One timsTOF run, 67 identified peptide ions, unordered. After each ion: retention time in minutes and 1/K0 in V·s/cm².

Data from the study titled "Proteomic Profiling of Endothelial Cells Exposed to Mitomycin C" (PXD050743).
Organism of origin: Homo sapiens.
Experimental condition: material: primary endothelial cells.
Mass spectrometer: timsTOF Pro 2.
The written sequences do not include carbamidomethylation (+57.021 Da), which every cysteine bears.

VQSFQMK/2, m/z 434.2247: 13.1 min, 1/K0 0.779
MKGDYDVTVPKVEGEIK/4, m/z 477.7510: 26.0 min, 1/K0 0.815
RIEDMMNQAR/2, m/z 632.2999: 14.4 min, 1/K0 0.928
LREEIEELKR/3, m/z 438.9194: 13.1 min, 1/K0 0.738
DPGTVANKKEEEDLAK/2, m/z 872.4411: 9.0 min, 1/K0 1.105
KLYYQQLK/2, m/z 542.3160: 13.4 min, 1/K0 0.898
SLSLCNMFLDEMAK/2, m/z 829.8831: 57.3 min, 1/K0 1.062
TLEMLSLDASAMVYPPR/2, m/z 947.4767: 55.7 min, 1/K0 1.263
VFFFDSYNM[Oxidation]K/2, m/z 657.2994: 41.8 min, 1/K0 0.950
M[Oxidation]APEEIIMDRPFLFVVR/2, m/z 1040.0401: 57.5 min, 1/K0 1.246
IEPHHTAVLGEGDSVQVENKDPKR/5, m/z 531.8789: 12.4 min, 1/K0 0.839
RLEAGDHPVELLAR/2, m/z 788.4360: 22.1 min, 1/K0 1.030
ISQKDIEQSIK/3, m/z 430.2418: 17.4 min, 1/K0 0.741
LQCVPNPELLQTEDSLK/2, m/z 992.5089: 40.5 min, 1/K0 1.150
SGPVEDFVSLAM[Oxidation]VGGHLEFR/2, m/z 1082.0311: 57.9 min, 1/K0 1.320
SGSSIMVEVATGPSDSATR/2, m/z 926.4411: 28.9 min, 1/K0 1.110
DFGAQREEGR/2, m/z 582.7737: 7.3 min, 1/K0 0.886
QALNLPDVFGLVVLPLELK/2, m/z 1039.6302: 64.2 min, 1/K0 1.212
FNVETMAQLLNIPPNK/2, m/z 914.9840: 59.4 min, 1/K0 1.114
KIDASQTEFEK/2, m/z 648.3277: 11.3 min, 1/K0 0.941
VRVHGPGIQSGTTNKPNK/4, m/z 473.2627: 7.4 min, 1/K0 0.837
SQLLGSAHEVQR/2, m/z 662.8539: 12.1 min, 1/K0 1.002
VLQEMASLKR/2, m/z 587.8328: 17.0 min, 1/K0 0.912
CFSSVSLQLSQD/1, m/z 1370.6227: 38.2 min, 1/K0 1.547
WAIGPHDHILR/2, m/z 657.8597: 23.5 min, 1/K0 0.962
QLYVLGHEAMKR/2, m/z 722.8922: 18.1 min, 1/K0 1.035
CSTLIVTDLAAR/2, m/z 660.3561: 36.4 min, 1/K0 0.951
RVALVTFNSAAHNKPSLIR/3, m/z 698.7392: 25.7 min, 1/K0 0.969
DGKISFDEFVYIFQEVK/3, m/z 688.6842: 61.5 min, 1/K0 0.933
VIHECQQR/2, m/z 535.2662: 5.4 min, 1/K0 0.859
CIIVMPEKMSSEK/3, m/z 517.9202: 28.3 min, 1/K0 0.747
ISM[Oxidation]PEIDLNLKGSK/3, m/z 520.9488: 29.4 min, 1/K0 0.805
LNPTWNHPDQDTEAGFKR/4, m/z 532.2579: 18.4 min, 1/K0 0.821
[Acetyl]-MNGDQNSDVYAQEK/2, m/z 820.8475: 16.0 min, 1/K0 1.034
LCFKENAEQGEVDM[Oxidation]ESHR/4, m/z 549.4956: 13.6 min, 1/K0 0.852
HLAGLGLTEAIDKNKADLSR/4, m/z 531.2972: 28.5 min, 1/K0 0.839
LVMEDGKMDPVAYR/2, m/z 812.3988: 26.3 min, 1/K0 1.063
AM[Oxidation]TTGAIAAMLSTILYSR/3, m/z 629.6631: 62.9 min, 1/K0 0.954
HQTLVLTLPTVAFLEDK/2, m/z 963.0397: 59.1 min, 1/K0 1.192
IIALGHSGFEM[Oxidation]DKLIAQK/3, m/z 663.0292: 30.6 min, 1/K0 0.919
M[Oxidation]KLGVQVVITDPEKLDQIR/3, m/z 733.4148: 39.4 min, 1/K0 0.988
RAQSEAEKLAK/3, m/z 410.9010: 6.2 min, 1/K0 0.751
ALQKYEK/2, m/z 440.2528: 6.0 min, 1/K0 0.814
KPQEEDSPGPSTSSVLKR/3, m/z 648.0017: 11.4 min, 1/K0 0.882
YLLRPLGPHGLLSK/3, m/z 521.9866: 34.1 min, 1/K0 0.883
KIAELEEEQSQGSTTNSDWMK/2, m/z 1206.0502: 24.2 min, 1/K0 1.269
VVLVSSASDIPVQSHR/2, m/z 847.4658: 26.1 min, 1/K0 1.138
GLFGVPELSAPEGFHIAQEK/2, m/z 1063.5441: 54.1 min, 1/K0 1.294
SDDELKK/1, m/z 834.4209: 9.2 min, 1/K0 1.060
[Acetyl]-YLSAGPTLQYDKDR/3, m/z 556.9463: 26.6 min, 1/K0 0.839
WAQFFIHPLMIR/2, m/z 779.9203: 55.8 min, 1/K0 1.081
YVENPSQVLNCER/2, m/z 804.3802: 24.4 min, 1/K0 1.020
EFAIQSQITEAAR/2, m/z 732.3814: 32.9 min, 1/K0 1.006
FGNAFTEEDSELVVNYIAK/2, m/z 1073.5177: 53.7 min, 1/K0 1.205
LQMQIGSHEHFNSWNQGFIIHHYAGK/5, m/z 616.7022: 35.1 min, 1/K0 0.902
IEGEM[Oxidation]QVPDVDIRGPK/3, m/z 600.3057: 23.4 min, 1/K0 0.872
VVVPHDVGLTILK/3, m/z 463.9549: 40.0 min, 1/K0 0.815
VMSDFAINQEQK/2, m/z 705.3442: 22.1 min, 1/K0 0.979
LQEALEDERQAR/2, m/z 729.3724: 10.2 min, 1/K0 0.999
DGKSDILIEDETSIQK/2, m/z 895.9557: 26.0 min, 1/K0 1.114
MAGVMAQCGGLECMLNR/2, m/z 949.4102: 42.1 min, 1/K0 1.121
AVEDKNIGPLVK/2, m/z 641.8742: 17.0 min, 1/K0 0.962
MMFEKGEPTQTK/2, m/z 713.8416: 12.9 min, 1/K0 1.022
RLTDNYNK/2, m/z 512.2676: 6.6 min, 1/K0 0.843
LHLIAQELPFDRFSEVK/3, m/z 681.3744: 47.6 min, 1/K0 0.915
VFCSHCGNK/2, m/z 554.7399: 5.9 min, 1/K0 0.872
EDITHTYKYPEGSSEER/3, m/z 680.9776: 12.8 min, 1/K0 0.902